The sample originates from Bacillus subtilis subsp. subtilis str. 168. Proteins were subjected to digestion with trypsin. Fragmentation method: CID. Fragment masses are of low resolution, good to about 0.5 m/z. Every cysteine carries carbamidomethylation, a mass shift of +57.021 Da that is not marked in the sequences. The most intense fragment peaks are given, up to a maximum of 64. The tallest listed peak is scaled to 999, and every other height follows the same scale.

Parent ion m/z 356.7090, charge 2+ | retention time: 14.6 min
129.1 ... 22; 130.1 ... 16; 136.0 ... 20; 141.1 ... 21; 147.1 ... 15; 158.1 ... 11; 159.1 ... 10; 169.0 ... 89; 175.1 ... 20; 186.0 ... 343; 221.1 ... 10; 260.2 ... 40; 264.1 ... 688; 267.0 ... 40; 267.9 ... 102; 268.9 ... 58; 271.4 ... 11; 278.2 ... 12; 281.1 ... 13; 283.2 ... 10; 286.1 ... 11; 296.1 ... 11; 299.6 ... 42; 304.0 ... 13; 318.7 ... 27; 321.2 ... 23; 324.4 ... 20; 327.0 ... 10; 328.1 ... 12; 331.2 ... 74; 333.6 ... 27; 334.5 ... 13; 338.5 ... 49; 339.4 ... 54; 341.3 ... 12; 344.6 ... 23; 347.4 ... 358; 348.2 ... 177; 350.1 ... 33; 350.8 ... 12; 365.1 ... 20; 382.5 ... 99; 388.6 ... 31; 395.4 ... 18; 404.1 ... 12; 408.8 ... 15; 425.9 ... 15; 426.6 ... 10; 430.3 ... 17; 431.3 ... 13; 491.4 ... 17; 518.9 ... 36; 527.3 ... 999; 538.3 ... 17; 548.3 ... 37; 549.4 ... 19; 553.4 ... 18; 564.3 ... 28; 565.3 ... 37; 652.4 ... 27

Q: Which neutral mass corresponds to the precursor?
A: The neutral mass is 711.403 Da, from (m/z − 1.00728) × 2.

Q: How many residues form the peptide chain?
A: 7 residues in total.

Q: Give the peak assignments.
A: 527.3 y5; 264.1 y5(2+); 347.4 parent-H2O(2+); 186.0 b2; 169.0 b2-NH3; 331.2 y3; 321.2 y6(2+)

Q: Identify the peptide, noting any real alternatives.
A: {"ANPVGVR": "98%"}

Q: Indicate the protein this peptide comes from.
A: Chaperonin GroEL (groEL, P28598), residues 110 to 116 (shared; other genes: 1).

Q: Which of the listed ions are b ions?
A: b2.